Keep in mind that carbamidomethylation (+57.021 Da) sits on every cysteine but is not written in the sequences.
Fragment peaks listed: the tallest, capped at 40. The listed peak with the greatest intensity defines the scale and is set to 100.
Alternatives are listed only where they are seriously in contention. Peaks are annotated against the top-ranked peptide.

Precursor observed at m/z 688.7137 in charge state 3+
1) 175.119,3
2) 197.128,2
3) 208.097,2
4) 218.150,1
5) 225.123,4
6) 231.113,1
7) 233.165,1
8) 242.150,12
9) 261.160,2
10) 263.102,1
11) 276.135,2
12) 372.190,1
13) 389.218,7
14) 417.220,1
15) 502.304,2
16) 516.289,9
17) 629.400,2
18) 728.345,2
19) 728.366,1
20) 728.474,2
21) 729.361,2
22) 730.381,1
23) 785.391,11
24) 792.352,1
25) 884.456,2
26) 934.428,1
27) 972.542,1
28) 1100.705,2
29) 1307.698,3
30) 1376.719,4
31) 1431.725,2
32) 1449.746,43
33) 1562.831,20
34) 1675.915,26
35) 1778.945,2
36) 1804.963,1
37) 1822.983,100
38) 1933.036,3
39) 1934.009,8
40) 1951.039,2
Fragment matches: nothing assigned
Top hit: unidentified
Precursor neutral mass: 2063.119 Da

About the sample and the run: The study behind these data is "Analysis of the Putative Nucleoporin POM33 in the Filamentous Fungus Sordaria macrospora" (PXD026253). The sample under study is from Sordaria macrospora. Conditions of this sample: material: mycelium; medium: biomalt maize medium (BMM), liquid; time: 3 days growth; extract: anti-TagRFP-T pulldown, in-gel tryptic digest. The digesting enzyme was trypsin. Tandem mass spectra were obtained on Q Exactive HF. The peak lists were processed by MaxQuant, which moves fragments of known charge to their 1+ m/z.